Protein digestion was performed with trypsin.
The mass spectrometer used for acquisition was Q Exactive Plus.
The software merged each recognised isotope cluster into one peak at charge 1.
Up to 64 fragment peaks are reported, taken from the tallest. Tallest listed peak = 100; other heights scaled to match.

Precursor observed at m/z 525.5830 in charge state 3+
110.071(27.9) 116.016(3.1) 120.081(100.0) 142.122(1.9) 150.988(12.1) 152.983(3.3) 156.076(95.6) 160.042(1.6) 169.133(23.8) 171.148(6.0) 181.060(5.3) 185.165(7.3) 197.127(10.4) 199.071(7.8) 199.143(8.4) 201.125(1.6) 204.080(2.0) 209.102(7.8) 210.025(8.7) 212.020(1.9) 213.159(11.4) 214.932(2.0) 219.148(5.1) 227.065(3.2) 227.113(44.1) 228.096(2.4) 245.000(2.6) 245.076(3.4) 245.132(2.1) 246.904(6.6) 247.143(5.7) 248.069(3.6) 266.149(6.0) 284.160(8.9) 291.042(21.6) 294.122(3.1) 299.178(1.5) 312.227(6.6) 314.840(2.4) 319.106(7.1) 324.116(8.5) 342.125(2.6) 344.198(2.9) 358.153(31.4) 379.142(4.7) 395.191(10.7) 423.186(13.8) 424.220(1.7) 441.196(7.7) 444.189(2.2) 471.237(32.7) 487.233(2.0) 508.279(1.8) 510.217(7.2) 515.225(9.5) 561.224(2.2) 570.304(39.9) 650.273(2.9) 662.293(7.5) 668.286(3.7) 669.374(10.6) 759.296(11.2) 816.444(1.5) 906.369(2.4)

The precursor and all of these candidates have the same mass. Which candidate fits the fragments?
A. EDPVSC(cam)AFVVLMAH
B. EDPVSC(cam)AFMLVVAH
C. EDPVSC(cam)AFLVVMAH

Select A (EDPVSC(cam)AFVVLMAH). For the b and y ions, the match counts are 12 for A, 9 for B and 10 for C.

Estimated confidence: 99%
Peak assignments: {"110.071": "immonium H", "120.081": "immonium F", "156.076": "y1", "169.133": "int(PV-CO)", "171.148": "int(VV-CO)", "185.165": "int(VL-CO)", "197.127": "int(PV)", "199.143": "int(VV)", "209.102": "y2-H2O", "213.159": "int(VL)", "219.148": "int(FV-CO)", "227.065": "b2-H2O", "227.113": "y2", "245.076": "b2", "245.132": "int(LM)", "247.143": "int(FV)", "248.069": "int(SC(cam))", "266.149": "int(PVS-H2O)", "284.160": "int(PVS)", "312.227": "int(VVL)", "319.106": "int(SC(cam)A)", "324.116": "b3-H2O", "342.125": "b3", "344.198": "int(VLM)", "358.153": "y3", "379.142": "int(C(cam)AF)", "423.186": "b4-H2O", "441.196": "b4", "444.189": "int(PVSC(cam))", "471.237": "y4", "510.217": "b5-H2O", "515.225": "int(PVSC(cam)A)", "570.304": "y5", "662.293": "int(PVSC(cam)AF)", "669.374": "y6", "759.296": "b7", "816.444": "y7", "906.369": "b8"}